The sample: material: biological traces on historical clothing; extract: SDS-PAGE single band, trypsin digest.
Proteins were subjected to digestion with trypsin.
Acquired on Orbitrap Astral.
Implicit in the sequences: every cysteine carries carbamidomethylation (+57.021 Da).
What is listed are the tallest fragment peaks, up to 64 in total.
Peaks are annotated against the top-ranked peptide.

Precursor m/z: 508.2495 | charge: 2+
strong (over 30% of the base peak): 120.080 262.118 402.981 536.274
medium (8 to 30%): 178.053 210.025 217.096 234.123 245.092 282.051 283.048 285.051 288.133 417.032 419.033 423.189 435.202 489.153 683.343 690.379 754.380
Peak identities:
y3 +M[Oxidation]EK 423.189
y4 +I 536.274
y5 +F 683.343
y6 +A 754.380
b2 +FN 262.118
y6-CH4SO 690.379
b2-NH3 245.092
a2 234.123
immonium F 120.080
Best hit: FNAFIM[Oxidation]EK, probability 99%
Modified residues: oxidation on M6; Mass error: -0.0 ppm; Intensity explained: 57%; Bonds covered: 4 of 7; Neutral mass: 1014.484 Da; Order not shown by the fragments: F1-N2, M6-K8